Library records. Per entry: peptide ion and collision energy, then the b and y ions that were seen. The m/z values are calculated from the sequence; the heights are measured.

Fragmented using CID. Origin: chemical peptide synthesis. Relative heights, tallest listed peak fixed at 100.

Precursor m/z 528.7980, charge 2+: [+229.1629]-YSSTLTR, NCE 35
peak 175.119 / 35 <y1>, peak 276.167 / 5 <y2>, peak 389.251 / 5 <y3>, peak 393.234 / 28 <b1>, peak 480.266 / 16 <b2>, peak 490.298 / 15 <y4>, peak 567.298 / 13 <b3>, peak 577.330 / 13 <y5>,
peak 664.362 / 59 <y6>, peak 668.345 / 68 <b4>, peak 781.429 / 100 <b5>, peak 882.477 / 79 <b6>

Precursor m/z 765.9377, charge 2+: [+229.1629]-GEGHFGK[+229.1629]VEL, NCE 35
peak 287.192 / 3 <b1>, peak 387.750 / 7 <y5++>, peak 416.234 / 19 <b2>, peak 473.256 / 8 <b3>, peak 529.813 / 1 <y7++>, peak 558.324 / 3 <y8++>, peak 586.335 / 46 <b7++>, peak 610.315 / 20 <b4>,
peak 622.845 / 14 <y9++>, peak 635.869 / 47 <b8++>, peak 700.390 / 100 <b9++>, peak 717.471 / 9 <y4>, peak 757.383 / 26 <b5>, peak 774.492 / 21 <y5>, peak 814.405 / 5 <b6>, peak 921.561 / 26 <y6>,
peak 1058.620 / 9 <y7>, peak 1115.641 / 25 <y8>, peak 1171.662 / 1 <b7>, peak 1244.684 / 4 <y9>

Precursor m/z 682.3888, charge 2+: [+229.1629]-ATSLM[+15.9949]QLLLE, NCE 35
peak 261.145 / 60 <y2>, peak 374.229 / 13 <y3>, peak 487.313 / 13 <y4>, peak 602.371 / 13 <b4>, peak 615.371 / 13 <y5>, peak 749.406 / 7 <b5>, peak 877.465 / 13 <b6>, peak 990.549 / 40 <b7>,
peak 1103.633 / 100 <b8>

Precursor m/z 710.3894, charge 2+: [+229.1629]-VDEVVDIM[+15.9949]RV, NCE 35
peak 444.266 / 25 <b2>, peak 534.307 / 50 <y4>, peak 573.308 / 8 <b3>, peak 651.850 / 33 <b9++>, peak 672.377 / 8 <b4>, peak 771.445 / 8 <b5>, peak 886.472 / 100 <b6>, peak 976.513 / 17 <y8>

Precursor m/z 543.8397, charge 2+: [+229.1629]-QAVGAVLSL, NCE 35
peak 219.134 / 46 <y2>, peak 332.218 / 37 <y3>, peak 358.229 / 6 <b1>, peak 429.266 / 20 <b2>, peak 431.286 / 31 <y4>, peak 528.334 / 20 <b3>, peak 559.345 / 11 <y6>, peak 656.393 / 31 <b5>,
peak 658.413 / 6 <y7>, peak 729.451 / 6 <y8>, peak 755.461 / 100 <b6>, peak 868.545 / 94 <b7>

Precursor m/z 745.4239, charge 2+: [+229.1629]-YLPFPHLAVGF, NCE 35
peak 322.176 / 2 <y3>, peak 393.234 / 4 <b1>, peak 492.769 / 47 <y9++>, peak 506.318 / 9 <b2>, peak 549.311 / 47 <y10++>, peak 584.839 / 100 <b8++>, peak 603.370 / 3 <b3>, peak 634.374 / 78 <b9++>,
peak 643.356 / 3 <y6>, peak 662.884 / 25 <b10++>, peak 750.439 / 16 <b4>, peak 847.492 / 2 <b5>, peak 984.550 / 11 <b6>, peak 1097.635 / 4 <b7>

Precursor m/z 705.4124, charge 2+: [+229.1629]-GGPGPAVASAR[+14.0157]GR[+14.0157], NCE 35
peak 246.156 / 17 <y2>, peak 287.192 / 29 <b1>, peak 323.193 / 7 <y6++>, peak 344.213 / 49 <b2>, peak 372.727 / 4 <y7++>, peak 408.246 / 3 <y8++>, peak 416.273 / 16 <y3>, peak 441.266 / 9 <b3>,
peak 456.772 / 14 <y9++>, peak 485.283 / 15 <y10++>, peak 487.310 / 32 <y4>, peak 498.287 / 55 <b4>, peak 533.809 / 70 <y11++>, peak 562.320 / 50 <y12++>, peak 574.342 / 52 <y5>, peak 582.838 / 78 <b11++>,
peak 595.340 / 18 <b5>, peak 611.349 / 66 <b12++>, peak 645.379 / 63 <y6>, peak 666.377 / 100 <b6>, peak 744.448 / 21 <y7>, peak 765.446 / 73 <b7>, peak 815.485 / 8 <y8>, peak 836.483 / 49 <b8>,
peak 912.537 / 25 <y9>, peak 923.515 / 33 <b9>, peak 969.559 / 8 <y10>, peak 994.552 / 37 <b10>, peak 1066.612 / 28 <y11>, peak 1123.633 / 11 <y12>, peak 1164.669 / 36 <b11>, peak 1221.690 / 45 <b12>

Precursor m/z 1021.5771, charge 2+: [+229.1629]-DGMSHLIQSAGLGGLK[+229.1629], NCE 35
peak 345.197 / 63 <b1>, peak 376.276 / 20 <y1>, peak 402.219 / 2 <b2>, peak 489.360 / 6 <y2>, peak 533.259 / 9 <b3>, peak 546.381 / 13 <y3>, peak 556.292 / 1 <b8++>, peak 603.403 / 36 <y4>,
peak 620.291 / 9 <b4>, peak 635.327 / 2 <b10++>, peak 643.406 / 2 <y11++>, peak 663.837 / 3 <b11++>, peak 711.935 / 3 <y12++>, peak 716.487 / 16 <y5>, peak 720.379 / 2 <b12++>, peak 755.451 / 2 <y13++>,
peak 757.350 / 26 <b5>, peak 773.508 / 52 <y6>, peak 777.401 / 3 <b14++>, peak 820.971 / 1 <y14++>, peak 833.943 / 1 <b15++>, peak 844.545 / 30 <y7>, peak 849.482 / 29 <y15++>, peak 870.434 / 50 <b6>,
peak 931.577 / 55 <y8>, peak 983.518 / 57 <b7>, peak 1059.636 / 50 <y9>, peak 1111.577 / 32 <b8>, peak 1172.720 / 53 <y10>, peak 1198.609 / 8 <b9>, peak 1269.646 / 17 <b10>, peak 1285.804 / 28 <y11>,
peak 1326.667 / 7 <b11>, peak 1422.863 / 17 <y12>, peak 1439.751 / 17 <b12>, peak 1496.773 / 7 <b13>, peak 1509.895 / 9 <y13>, peak 1553.794 / 4 <b14>, peak 1640.936 / 1 <y14>, peak 1666.878 / 13 <b15>,
peak 1697.957 / 100 <y15>

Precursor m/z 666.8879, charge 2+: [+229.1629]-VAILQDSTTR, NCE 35
peak 276.167 / 2 <y2>, peak 329.239 / 23 <b1>, peak 377.214 / 2 <y3>, peak 400.276 / 28 <b2>, peak 464.246 / 100 <y4>, peak 513.360 / 34 <b3>, peak 579.273 / 6 <y5>, peak 626.444 / 23 <b4>,
peak 707.332 / 10 <y6>, peak 754.502 / 14 <b5>, peak 820.416 / 25 <y7>, peak 869.529 / 100 <b6>, peak 933.500 / 18 <y8>, peak 956.561 / 8 <b7>, peak 1004.537 / 49 <y9>, peak 1057.609 / 5 <b8>,
peak 1158.657 / 5 <b9>

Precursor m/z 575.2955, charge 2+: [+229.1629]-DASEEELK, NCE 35
peak 260.197 / 69 <y2>, peak 345.197 / 19 <b1>, peak 389.239 / 13 <y3>, peak 403.201 / 6 <y7++>, peak 416.234 / 9 <b2>, peak 503.266 / 18 <b3>, peak 518.282 / 26 <y4>, peak 632.309 / 46 <b4>,
peak 647.325 / 3 <y5>, peak 734.357 / 8 <y6>, peak 761.352 / 41 <b5>, peak 805.394 / 5 <y7>, peak 890.394 / 100 <b6>, peak 1003.478 / 21 <b7>

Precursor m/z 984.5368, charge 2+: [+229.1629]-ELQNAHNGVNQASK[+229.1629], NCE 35
peak 359.213 / 15 <b1>, peak 376.276 / 13 <y1>, peak 463.308 / 19 <y2>, peak 472.297 / 35 <b2>, peak 523.793 / 8 <y8++>, peak 534.345 / 21 <y3>, peak 600.355 / 37 <b3>, peak 662.403 / 19 <y4>,
peak 684.863 / 10 <y11++>, peak 714.398 / 67 <b4>, peak 717.868 / 15 <b11++>, peak 748.892 / 4 <y12++>, peak 776.446 / 60 <y5>, peak 785.435 / 83 <b5>, peak 796.903 / 33 <b13++>, peak 805.434 / 33 <y13++>,
peak 922.494 / 75 <b6>, peak 932.536 / 100 <y7>, peak 1036.537 / 73 <b7>, peak 1046.579 / 58 <y8>, peak 1093.559 / 21 <b8>, peak 1183.638 / 85 <y9>, peak 1192.627 / 40 <b9>, peak 1254.675 / 38 <y10>,
peak 1306.670 / 19 <b10>, peak 1368.718 / 23 <y11>, peak 1434.729 / 27 <b11>, peak 1496.777 / 8 <y12>, peak 1592.798 / 17 <b13>, peak 1609.861 / 25 <y13>

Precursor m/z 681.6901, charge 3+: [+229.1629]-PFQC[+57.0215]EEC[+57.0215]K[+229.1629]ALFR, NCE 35
peak 322.187 / 4 <y2>, peak 432.287 / 8 <y5++>, peak 435.271 / 4 <y3>, peak 474.291 / 14 <b2>, peak 506.309 / 6 <y4>, peak 512.302 / 55 <y6++>, peak 576.823 / 49 <y7++>, peak 602.350 / 20 <b3>,
peak 641.345 / 10 <y8++>, peak 721.360 / 12 <y9++>, peak 762.381 / 10 <b4>, peak 769.381 / 35 <b8++>, peak 785.389 / 14 <y10++>, peak 804.899 / 67 <b9++>, peak 858.924 / 20 <y11++>, peak 861.441 / 76 <b10++>,
peak 863.566 / 10 <y5>, peak 891.423 / 20 <b5>, peak 934.976 / 100 <b11++>, peak 1020.466 / 22 <b6>, peak 1023.597 / 4 <y6>, peak 1152.640 / 4 <y7>, peak 1180.496 / 2 <b7>, peak 1441.713 / 2 <y9>

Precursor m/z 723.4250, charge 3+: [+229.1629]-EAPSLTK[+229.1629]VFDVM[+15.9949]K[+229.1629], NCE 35
peak 359.213 / 8 <b1>, peak 430.250 / 8 <b2>, peak 593.366 / 15 <b7++>, peak 622.380 / 23 <y3>, peak 642.900 / 23 <b8++>, peak 773.948 / 100 <b10++>, peak 823.482 / 8 <b11++>, peak 870.013 / 15 <y11++>,
peak 905.531 / 8 <y12++>

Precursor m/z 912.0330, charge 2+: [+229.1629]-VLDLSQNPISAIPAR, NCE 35
peak 329.239 / 18 <b1>, peak 343.209 / 21 <y3>, peak 442.323 / 15 <b2>, peak 456.293 / 7 <y4>, peak 527.330 / 5 <y5>, peak 557.350 / 100 <b3>, peak 614.362 / 13 <y6>, peak 670.434 / 20 <b4>,
peak 727.446 / 3 <y7>, peak 757.466 / 13 <b5>, peak 824.499 / 44 <y8>, peak 885.524 / 16 <b6>, peak 938.542 / 22 <y9>, peak 999.567 / 49 <b7>, peak 1066.600 / 14 <y10>, peak 1096.620 / 3 <b8>,
peak 1153.632 / 42 <y11>, peak 1209.704 / 10 <b9>, peak 1266.716 / 97 <y12>, peak 1296.736 / 5 <b10>, peak 1367.773 / 7 <b11>, peak 1381.743 / 25 <y13>, peak 1480.857 / 24 <b12>, peak 1494.828 / 33 <y14>,
peak 1648.947 / 4 <b14>